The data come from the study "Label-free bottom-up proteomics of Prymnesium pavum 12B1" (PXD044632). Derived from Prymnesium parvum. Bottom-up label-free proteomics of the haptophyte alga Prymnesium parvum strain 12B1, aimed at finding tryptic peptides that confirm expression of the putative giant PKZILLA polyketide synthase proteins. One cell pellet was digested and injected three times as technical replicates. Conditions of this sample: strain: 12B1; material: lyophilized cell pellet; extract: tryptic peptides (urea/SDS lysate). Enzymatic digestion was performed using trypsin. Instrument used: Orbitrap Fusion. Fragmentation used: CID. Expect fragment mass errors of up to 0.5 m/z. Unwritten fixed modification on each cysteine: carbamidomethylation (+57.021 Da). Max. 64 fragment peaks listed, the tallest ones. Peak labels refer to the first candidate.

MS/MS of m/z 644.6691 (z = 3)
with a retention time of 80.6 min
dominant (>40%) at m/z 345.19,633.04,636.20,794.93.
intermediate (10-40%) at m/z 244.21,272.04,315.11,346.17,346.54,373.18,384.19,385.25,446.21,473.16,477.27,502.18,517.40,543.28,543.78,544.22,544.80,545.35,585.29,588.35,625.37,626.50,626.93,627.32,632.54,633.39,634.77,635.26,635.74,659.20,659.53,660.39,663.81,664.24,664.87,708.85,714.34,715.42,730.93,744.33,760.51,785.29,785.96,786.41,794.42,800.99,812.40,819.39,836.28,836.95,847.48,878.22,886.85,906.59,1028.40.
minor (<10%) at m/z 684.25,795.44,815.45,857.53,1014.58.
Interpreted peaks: y2 (244.21) | b4 (315.11) | y3 (345.19) | b5-H2O (384.19) | y4 (446.21) | b6 (473.16) | y5 (517.40) | b14²⁺ (543.28) | y6 (588.35) | y7 (659.20) | b9 (714.34) | b9 iso1 (715.42) | y8 (760.51) | b20²⁺ (794.42) | y9 (847.48) | b13 (1014.58)
Leading candidate: AAATSAAVAAASAASTAAATTPK (secure, 99%)
Modifications: none | Formula: C80H138N24O31 | Precursor error: -5.4 ppm | Matched intensity: 28% | From protein: Monogalactosyldiacylglycerol synthase (AB1Y20_001739, A0AB34KE45) | Position in protein: 435-457 | Organism: Prymnesium parvum | Neutral mass: 1930.985 Da